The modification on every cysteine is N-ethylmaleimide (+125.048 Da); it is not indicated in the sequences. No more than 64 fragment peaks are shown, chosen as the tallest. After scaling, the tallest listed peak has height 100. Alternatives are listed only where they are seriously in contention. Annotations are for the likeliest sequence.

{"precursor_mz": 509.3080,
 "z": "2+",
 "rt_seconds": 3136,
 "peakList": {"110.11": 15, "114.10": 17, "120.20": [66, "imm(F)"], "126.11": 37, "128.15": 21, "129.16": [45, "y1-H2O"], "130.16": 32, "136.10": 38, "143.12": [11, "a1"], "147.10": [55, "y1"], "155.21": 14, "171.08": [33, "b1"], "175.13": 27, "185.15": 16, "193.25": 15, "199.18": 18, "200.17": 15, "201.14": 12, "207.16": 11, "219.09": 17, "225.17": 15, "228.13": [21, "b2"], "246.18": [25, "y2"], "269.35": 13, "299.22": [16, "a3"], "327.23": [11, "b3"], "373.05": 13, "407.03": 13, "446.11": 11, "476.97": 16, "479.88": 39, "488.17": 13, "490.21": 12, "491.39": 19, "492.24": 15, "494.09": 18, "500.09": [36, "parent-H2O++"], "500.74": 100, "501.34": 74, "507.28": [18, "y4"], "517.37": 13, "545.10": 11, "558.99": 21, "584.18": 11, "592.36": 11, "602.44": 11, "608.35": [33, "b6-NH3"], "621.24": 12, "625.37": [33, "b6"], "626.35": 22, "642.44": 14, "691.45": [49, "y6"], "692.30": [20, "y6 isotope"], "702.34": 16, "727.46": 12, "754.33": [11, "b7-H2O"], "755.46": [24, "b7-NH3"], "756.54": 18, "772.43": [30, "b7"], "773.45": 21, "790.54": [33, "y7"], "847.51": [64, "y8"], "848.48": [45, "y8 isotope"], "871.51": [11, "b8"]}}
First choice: (+42.01)-KGVAINFVK (confidence 90%)
Modifications: acetylation on the N-terminus
Formula: C48H80N12O12
Calculated mass: 1016.6019 Da
Error: -0.4 ppm
Matched intensity: 44%
Bonds covered: 7 of 8
Observed mass: 1016.601 Da

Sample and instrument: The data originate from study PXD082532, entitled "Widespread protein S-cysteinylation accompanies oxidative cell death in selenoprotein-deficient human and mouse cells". The study covers Homo sapiens and Mus musculus. The enzyme used for digestion was trypsin. Acquisition details: instrument Orbitrap Fusion Lumos, fragmentation HCD. Low-resolution MS/MS; allow 0.5 m/z on fragment masses.